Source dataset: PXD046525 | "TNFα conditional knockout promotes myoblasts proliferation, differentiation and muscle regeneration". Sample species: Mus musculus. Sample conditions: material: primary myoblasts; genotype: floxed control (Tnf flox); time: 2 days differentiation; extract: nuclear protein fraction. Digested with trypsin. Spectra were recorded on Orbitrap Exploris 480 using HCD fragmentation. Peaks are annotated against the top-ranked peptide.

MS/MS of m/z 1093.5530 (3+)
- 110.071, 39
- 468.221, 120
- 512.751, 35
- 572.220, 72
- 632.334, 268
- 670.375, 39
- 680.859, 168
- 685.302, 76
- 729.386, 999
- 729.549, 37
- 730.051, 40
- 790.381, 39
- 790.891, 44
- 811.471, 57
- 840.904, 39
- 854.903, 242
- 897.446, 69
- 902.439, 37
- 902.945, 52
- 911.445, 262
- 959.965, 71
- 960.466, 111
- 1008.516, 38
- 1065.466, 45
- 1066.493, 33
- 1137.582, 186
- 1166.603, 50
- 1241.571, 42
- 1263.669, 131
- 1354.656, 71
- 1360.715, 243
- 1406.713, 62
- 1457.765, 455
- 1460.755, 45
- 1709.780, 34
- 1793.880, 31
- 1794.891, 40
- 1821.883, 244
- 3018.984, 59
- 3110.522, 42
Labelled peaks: 729.386 is y13 2+, 1457.765 is y13, 632.334 is y11 2+, 911.445 is b18 2+, 1821.883 is b18, 1360.715 is y12, 854.903 is b17 2+, 1137.582 is b12, 680.859 is y12 2+, 1263.669 is y11, 468.221 is b5, 960.466 is b19 2+ 13C, 685.302 is internal-PSEEEL, 572.220 is internal-PSEEE, 959.965 is b19 2+, 811.471 is y7, 902.945 is b18-H2O 2+ 13C, 1166.603 is y10, 1794.891 is a18 13C, 110.071 is imm(H), 790.381 is b16 2+, 902.439 is b18-H2O 2+, 512.751 is b11 2+, 1793.880 is a18
Top hit: GSSVHPPPGHAIPSEEELPPPPEEPVTLPER (fairly high)
Formula: C146H224N38O48
Error: +3.6 ppm
Explained intensity: 85%
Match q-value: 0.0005
Organism: Mus musculus
Observed mass: 3277.637 Da
Order taken from the database: G1-H5, P6-A11, P13-E16, P22-E24, P25-R31